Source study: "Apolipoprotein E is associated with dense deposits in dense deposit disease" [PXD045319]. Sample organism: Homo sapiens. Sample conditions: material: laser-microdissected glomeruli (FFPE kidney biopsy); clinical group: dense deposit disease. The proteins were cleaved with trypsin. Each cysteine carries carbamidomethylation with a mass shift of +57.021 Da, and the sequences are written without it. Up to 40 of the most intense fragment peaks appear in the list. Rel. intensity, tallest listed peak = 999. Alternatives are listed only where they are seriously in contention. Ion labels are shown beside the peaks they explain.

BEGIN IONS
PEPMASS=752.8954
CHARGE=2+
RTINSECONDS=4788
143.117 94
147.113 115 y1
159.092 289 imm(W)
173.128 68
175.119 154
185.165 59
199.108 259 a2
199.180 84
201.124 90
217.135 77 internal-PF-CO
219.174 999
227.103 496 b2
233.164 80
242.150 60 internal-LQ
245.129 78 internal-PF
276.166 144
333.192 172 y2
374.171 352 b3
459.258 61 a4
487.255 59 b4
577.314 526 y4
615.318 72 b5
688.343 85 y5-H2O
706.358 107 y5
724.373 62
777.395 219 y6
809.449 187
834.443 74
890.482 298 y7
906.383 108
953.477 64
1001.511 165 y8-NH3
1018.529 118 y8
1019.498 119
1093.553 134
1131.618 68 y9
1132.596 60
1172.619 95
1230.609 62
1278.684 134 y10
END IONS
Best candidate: PEFLQLAEPFWK (near certain)
Chemical formula: C75H105N15O18 | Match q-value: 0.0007 | Protein's organism: Homo sapiens | Measured neutral mass: 1503.776 Da